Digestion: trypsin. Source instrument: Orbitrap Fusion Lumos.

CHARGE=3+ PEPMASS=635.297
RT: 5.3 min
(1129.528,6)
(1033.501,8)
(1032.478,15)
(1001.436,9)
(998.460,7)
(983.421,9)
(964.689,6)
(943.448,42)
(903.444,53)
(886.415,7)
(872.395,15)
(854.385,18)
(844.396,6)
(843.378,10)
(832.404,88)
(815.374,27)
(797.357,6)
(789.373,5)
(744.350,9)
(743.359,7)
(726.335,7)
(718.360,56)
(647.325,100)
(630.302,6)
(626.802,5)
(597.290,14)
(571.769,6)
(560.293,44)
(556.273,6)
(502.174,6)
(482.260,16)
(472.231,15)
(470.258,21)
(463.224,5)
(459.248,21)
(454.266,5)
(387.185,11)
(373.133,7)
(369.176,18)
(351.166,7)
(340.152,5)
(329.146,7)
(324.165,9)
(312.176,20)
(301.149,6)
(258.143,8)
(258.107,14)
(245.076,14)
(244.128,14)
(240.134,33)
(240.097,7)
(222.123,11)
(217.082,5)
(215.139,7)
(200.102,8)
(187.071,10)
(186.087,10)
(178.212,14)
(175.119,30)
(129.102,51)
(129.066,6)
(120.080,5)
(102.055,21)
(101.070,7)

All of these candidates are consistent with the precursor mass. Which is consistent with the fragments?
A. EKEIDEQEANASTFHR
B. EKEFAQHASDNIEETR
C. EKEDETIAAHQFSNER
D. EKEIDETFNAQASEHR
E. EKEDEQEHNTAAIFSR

Answer: A
Looking at matched b and y ions, we get 15 for A, 4 for B, 4 for C, 5 for D and 3 for E.

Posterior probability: 0.99
Fragment matches:
y5	647.325
y7	832.404
y6	718.360
y8	903.444
y4	560.293
b2-H2O	240.134
y1	175.119
y7-NH3	815.374
a1	102.055
y3	459.248
y2	312.176
b7-H2O	854.385
b3-H2O	369.176
b4-H2O	482.260
b7	872.395
y9	1032.478
internal EQ	258.107
b5-H2O	597.290
internal DE	245.076
b3	387.185
internal AN	186.087
b8	1001.436
y5²⁺	324.165
b6	744.350
b8-H2O	983.421
b2	258.143
internal DEQ	373.133
y6-NH3²⁺	351.166
internal EQ-H2O	240.097
y8-NH3	886.415
immonium Q	101.070
b6-H2O	726.335
internal QEA	329.146
y5-NH3	630.302
y10-H2O²⁺	571.769
internal DEQE	502.174
a7	844.396
internal DE-CO	217.082
immonium F	120.080